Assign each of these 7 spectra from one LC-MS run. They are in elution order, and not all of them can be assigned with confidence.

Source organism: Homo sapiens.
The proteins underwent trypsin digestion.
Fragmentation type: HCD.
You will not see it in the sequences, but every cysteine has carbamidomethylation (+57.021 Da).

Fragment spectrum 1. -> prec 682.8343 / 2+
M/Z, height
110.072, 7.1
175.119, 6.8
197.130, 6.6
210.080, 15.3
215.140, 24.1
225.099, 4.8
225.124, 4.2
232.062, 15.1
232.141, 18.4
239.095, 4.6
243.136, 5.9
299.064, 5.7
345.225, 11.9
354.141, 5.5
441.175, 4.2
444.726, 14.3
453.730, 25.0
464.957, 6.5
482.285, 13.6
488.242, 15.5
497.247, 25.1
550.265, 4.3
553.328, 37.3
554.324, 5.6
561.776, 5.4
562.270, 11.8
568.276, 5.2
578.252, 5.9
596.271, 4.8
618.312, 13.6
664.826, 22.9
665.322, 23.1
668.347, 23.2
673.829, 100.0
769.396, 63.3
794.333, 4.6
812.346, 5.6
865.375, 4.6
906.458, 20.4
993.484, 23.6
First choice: ELESHTDAHLGR
Confidence: 99%
Next best: none
Molecular formula: C56H89N19O21 | Explained intensity: 81% | Bond coverage: 11 of 11
Peak labels:
  110.072 imm. H
  175.119 y_1
  215.140 a_2
  225.099 int. SH
  225.124 b_2-H2O
  232.141 y_2
  243.136 b_2
  345.225 y_3
  354.141 int. ESH
  441.175 int. SHTD
  444.726 y_8-H2O²⁺
  453.730 y_8²⁺
  482.285 y_4
  488.242 y_9-H2O²⁺
  497.247 y_9²⁺
  553.328 y_5
  561.776 y_10²⁺
  568.276 a_5
  578.252 b_5-H2O
  596.271 b_5
  618.312 y_11²⁺
  668.347 y_6
  673.829 precursor-H2O²⁺
  769.396 y_7
  794.333 b_7-H2O
  812.346 b_7
  865.375 b_8-H2O
  906.458 y_8
  993.484 y_9

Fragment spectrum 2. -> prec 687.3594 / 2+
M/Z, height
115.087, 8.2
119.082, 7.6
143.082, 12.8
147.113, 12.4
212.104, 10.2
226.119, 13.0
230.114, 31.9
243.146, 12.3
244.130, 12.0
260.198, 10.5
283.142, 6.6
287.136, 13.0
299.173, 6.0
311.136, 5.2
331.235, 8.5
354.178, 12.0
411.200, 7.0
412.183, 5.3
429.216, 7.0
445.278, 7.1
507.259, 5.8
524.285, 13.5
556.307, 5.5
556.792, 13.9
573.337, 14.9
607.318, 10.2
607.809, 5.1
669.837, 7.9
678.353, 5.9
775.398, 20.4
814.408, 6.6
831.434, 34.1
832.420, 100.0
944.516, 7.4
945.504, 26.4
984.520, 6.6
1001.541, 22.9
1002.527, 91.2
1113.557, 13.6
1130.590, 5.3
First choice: AATQGLGSN[Deamidated]QNALK
Confidence: 98%
Next best: none
Molecular formula: C56H96N18O22 | Explained intensity: 82% | Bond coverage: 11 of 13
Peak labels:
  115.087 a_2
  143.082 b_2
  147.113 y_1
  212.104 int. TQ-H2O
  226.119 b_3-H2O
  230.114 int. TQ
  244.130 b_3
  260.198 y_2
  287.136 int. TQG
  299.173 int. QGL
  331.235 y_3
  354.178 b_4-H2O
  411.200 b_5-H2O
  412.183 b_5-NH3
  429.216 b_5
  445.278 y_4
  524.285 b_6-H2O
  556.307 y_5-NH3
  556.792 y_11-H2O²⁺
  573.337 y_5
  607.318 y_12-H2O²⁺
  607.809 y_12-NH3²⁺
  678.353 precursor-H2O²⁺
  775.398 y_7
  814.408 y_8-H2O
  832.420 y_8
  945.504 y_9
  984.520 y_10-H2O
  1002.527 y_10
  1113.557 y_11-NH3
  1130.590 y_11

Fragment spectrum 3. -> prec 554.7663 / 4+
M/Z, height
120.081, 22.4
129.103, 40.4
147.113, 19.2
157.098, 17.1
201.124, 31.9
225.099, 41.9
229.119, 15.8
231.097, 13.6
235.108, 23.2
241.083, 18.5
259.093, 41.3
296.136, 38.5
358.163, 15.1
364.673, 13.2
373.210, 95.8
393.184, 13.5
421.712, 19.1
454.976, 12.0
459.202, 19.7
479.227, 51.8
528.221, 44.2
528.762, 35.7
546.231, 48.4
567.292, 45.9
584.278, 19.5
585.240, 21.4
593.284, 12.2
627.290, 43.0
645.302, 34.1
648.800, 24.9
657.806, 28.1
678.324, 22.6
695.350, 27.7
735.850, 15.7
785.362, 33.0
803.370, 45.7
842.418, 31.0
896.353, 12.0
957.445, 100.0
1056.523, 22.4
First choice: SHAYSVTGVEEVN[Deamidated]FQGHPEK
Confidence: 99%
Next best: none
Molecular formula: C97H142N26O34 | Explained intensity: 96% | Bond coverage: 16 of 19
Peak labels:
  120.081 imm. F
  129.103 y_1-H2O
  147.113 y_1
  157.098 int. GV
  201.124 int. VT
  225.099 b_2
  229.119 int. VE
  231.097 int. EE-CO
  235.108 int. AY
  241.083 int. EE-H2O
  259.093 int. EE
  296.136 b_3
  358.163 int. VEE
  364.673 b_7-H2O²⁺
  373.210 y_3
  393.184 b_8-H2O²⁺
  421.712 y_7²⁺
  459.202 b_4
  479.227 y_8²⁺
  528.221 b_5-H2O
  528.762 y_9²⁺
  546.231 b_5
  567.292 y_5
  584.278 y_10-H2O²⁺
  593.284 y_10²⁺
  627.290 b_6-H2O
  645.302 b_6
  648.800 y_11-H2O²⁺
  657.806 y_11²⁺
  678.324 y_6-NH3
  695.350 y_6
  735.850 y_13²⁺
  785.362 b_8-H2O
  803.370 b_8
  842.418 y_7
  957.445 y_8
  1056.523 y_9

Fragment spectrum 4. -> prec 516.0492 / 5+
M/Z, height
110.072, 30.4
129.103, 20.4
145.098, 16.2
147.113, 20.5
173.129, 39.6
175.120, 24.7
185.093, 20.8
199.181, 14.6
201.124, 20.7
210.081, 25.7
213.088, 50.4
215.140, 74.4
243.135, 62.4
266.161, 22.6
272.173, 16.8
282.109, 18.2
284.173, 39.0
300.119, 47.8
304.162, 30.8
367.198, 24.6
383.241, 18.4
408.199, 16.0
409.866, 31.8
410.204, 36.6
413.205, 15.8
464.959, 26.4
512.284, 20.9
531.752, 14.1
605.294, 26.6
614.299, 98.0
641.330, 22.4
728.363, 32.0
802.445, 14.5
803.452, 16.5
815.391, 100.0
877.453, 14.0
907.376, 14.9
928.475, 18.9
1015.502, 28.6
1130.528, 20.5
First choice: QFSRLEICN[Deamidated]LSPDSLSSEEVHK
Confidence: 55%
Next best: Q[Deamidated]FSRLEICNLSPDSLSSEEVHK, 20%; QFSRLEICNLSPDSLSSEEVHK as its M+1 isotope, 15%
Peak labels for the first candidate:
  110.072 imm. H
  129.103 y_1-H2O
  147.113 y_1
  173.129 int. LS-CO
  185.093 int. SP
  201.124 int. LS
  213.088 int. PD
  215.140 int. LE-CO
  243.135 int. LE
  266.161 y_2-H2O
  282.109 int. SPD-H2O
  284.173 y_2
  300.119 int. SPD
  383.241 y_3
  408.199 y_7²⁺
  409.866 y_11³⁺
  410.204 y_11³⁺ 13C
  413.205 int. N[Deamidated]LSP
  512.284 y_4
  605.294 y_11-H2O²⁺
  614.299 y_11²⁺
  641.330 y_5
  728.363 y_6
  815.391 y_7
  928.475 y_8
  1015.502 y_9
  1130.528 y_10

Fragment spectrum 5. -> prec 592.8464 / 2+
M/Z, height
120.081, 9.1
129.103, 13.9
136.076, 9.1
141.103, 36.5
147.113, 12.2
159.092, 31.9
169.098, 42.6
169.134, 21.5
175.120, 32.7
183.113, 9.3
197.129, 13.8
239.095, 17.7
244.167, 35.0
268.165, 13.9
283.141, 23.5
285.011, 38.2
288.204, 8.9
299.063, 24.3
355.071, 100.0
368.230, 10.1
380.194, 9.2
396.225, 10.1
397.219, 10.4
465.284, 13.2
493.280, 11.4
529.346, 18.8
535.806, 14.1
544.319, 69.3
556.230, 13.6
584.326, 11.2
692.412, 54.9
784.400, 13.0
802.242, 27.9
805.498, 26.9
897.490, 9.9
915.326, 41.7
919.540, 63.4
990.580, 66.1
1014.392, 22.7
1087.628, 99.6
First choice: PPANLYQIIR
Confidence: 99%
Next best: none
Molecular formula: C55H89N15O14 | Explained intensity: 58% | Bond coverage: 9 of 9
Peak labels:
  136.076 imm. Y
  141.103 int. PA-CO
  169.098 int. PA
  175.120 y_1
  283.141 int. PAN
  288.204 y_2
  380.194 b_4
  396.225 int. PANL
  465.284 a_5
  493.280 b_5
  529.346 y_4
  535.806 y_9-NH3²⁺
  544.319 y_9²⁺
  584.326 precursor-NH3²⁺
  692.412 y_5
  784.400 b_7
  805.498 y_6
  897.490 b_8
  919.540 y_7
  990.580 y_8
  1087.628 y_9

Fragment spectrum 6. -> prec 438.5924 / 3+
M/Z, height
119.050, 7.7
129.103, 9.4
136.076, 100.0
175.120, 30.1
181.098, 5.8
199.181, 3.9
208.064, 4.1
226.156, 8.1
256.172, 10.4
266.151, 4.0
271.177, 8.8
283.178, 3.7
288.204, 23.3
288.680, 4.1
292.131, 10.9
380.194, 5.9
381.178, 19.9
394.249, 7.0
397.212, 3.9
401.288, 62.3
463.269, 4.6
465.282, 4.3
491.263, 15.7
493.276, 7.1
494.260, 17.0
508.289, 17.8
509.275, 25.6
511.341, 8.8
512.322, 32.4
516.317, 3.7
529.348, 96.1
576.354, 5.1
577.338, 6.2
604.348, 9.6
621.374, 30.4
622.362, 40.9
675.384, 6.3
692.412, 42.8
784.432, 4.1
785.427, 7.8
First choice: KPPAN[Deamidated]LYQIIR
Confidence: 98%
Next best: none
Molecular formula: C61H100N16O16 | Explained intensity: 81% | Bond coverage: 8 of 10
Peak labels:
  136.076 imm. Y
  175.120 y_1
  226.156 b_2
  266.151 int. PPA
  271.177 y_2-NH3
  288.204 y_2
  292.131 int. YQ
  381.178 int. PPAN[Deamidated]
  394.249 b_4
  397.212 int. PAN[Deamidated]L
  401.288 y_3
  491.263 b_5-H2O
  494.260 int. PPAN[Deamidated]L
  509.275 b_5
  511.341 y_4-H2O
  512.322 y_4-NH3
  529.348 y_4
  604.348 b_6-H2O
  622.362 b_6
  675.384 y_5-NH3
  692.412 y_5
  785.427 b_7

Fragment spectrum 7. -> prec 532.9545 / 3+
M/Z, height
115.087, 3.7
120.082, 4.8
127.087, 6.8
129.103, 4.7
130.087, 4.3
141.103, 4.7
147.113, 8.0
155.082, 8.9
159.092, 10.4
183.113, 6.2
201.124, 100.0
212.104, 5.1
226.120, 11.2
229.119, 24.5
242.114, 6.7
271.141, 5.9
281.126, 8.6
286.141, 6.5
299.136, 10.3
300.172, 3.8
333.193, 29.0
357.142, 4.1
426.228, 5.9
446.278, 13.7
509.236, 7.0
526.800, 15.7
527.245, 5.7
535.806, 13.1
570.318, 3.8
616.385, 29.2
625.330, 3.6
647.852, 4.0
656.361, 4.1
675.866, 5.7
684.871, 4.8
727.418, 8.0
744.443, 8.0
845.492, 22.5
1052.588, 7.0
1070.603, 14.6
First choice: DLGPGSPQTQGIIWK
Confidence: 99%
Next best: none
Molecular formula: C72H113N19O22 | Explained intensity: 89% | Bond coverage: 9 of 14
Peak labels:
  127.087 int. GP-CO
  129.103 y_1-H2O
  130.087 y_1-NH3
  147.113 y_1
  155.082 int. GP
  159.092 imm. W
  201.124 a_2
  212.104 int. GPG
  226.120 int. PQ
  229.119 b_2
  242.114 int. PGS
  286.141 b_3
  299.136 int. GPGS
  300.172 int. IW
  333.193 y_2
  446.278 y_3
  509.236 b_6-H2O
  526.800 y_9-H2O²⁺
  527.245 b_6
  535.806 y_9²⁺
  570.318 y_10-H2O²⁺
  616.385 y_5
  625.330 int. PQTQGI
  656.361 y_12²⁺
  675.866 y_13-H2O²⁺
  684.871 y_13²⁺
  727.418 y_6-NH3
  744.443 y_6
  845.492 y_7
  1052.588 y_9-H2O
  1070.603 y_9